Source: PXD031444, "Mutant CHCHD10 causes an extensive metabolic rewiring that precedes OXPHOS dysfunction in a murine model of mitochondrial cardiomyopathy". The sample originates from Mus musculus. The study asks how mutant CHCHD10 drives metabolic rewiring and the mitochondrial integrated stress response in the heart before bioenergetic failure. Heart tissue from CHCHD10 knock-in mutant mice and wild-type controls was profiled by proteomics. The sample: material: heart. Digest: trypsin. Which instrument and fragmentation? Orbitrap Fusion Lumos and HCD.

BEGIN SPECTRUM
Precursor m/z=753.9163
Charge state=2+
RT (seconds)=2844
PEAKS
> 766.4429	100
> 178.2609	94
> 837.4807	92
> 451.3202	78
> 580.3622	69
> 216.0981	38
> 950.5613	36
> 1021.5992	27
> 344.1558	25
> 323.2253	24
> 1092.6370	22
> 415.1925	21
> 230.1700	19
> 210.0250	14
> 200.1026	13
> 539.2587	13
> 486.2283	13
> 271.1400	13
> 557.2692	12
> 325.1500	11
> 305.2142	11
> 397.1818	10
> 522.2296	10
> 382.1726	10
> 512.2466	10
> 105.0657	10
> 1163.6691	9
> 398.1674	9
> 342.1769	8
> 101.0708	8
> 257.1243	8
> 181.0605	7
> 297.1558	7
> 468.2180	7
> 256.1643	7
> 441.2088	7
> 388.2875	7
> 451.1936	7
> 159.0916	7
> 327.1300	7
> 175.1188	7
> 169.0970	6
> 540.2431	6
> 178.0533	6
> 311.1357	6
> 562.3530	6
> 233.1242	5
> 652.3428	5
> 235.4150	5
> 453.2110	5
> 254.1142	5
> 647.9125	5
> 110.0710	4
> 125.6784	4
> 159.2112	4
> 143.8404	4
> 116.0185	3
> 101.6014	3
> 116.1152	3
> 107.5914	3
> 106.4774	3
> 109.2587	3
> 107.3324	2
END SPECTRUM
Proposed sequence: SQQAAALAWEK(+304.21)
ID confidence: 0.99
Mods: a TMTpro tag on K11; Calculated mass: 1505.8163 Da; Mass error: +1.2 ppm; Cleavages seen: 9 of 10; Taxon: Mus musculus; Neutral mass: 1505.818 Da; Order not shown by the fragments: S1-Q2
Ions assigned:
  101.0708 Imm-Q
  159.0916 Imm-W
  200.1026 internal-QA
  216.0981 b2
  256.1643 internal-AAL
  257.1243 internal-QQ
  271.1400 internal-QAA
  305.2142 cleaved tag
  327.1300 b3-NH3
  342.1769 internal-QAAA
  344.1558 b3
  397.1818 b4-H2O
  398.1674 b4-NH3
  415.1925 b4
  451.3202 y1
  468.2180 b5-H2O
  486.2283 b5
  539.2587 b6-H2O
  540.2431 b6-NH3
  557.2692 b6
  562.3530 y2-H2O
  580.3622 y2
  652.3428 b7-H2O
  766.4429 y3
  837.4807 y4
  950.5613 y5
  1021.5992 y6
  1092.6370 y7
  1163.6691 y8